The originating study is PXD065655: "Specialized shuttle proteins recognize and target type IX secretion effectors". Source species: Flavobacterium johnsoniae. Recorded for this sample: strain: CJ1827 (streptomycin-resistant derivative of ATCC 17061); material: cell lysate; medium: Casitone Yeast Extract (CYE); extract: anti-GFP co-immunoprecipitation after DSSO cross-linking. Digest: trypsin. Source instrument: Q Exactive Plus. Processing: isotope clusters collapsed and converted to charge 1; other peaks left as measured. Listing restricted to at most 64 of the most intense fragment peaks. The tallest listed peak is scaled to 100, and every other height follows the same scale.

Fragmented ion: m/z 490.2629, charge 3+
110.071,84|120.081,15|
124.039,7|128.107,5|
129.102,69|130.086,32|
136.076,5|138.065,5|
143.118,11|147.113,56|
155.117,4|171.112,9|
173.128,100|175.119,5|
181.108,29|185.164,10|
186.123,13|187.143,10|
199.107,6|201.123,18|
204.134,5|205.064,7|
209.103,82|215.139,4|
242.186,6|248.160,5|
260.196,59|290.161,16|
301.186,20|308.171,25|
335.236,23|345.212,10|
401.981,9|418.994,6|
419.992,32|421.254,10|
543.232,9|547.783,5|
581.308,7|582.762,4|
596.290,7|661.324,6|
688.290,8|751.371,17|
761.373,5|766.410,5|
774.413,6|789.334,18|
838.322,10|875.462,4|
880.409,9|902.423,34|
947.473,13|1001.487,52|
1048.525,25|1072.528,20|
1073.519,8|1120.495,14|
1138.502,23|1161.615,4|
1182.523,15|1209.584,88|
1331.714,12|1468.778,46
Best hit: HAVITSVDRDDLK [0.99]
Calculated monoisotopic mass: 1467.7682 Da
Error: -0.9 ppm
Matched intensity: 56%
Fragment ions: 110.071 is Imm-H; 129.102 is y1-18; 130.086 is y1-17; 143.118 is int AV-28; 147.113 is y1; 171.112 is int AV; 181.108 is a2; 187.143 is int IT-28; 209.103 is b2; 215.139 is int IT; 242.186 is y2-18; 260.196 is y2; 290.161 is b3-18; 308.171 is b3; 421.254 is b4; 547.783 is b10^2+; 581.308 is y10^2+; 596.290 is b11-18^2+; 761.373 is y6; 947.473 is y8; 1048.525 is y9; 1161.615 is y10; 1209.584 is b11; 1331.714 is y12; 1468.778 is precursor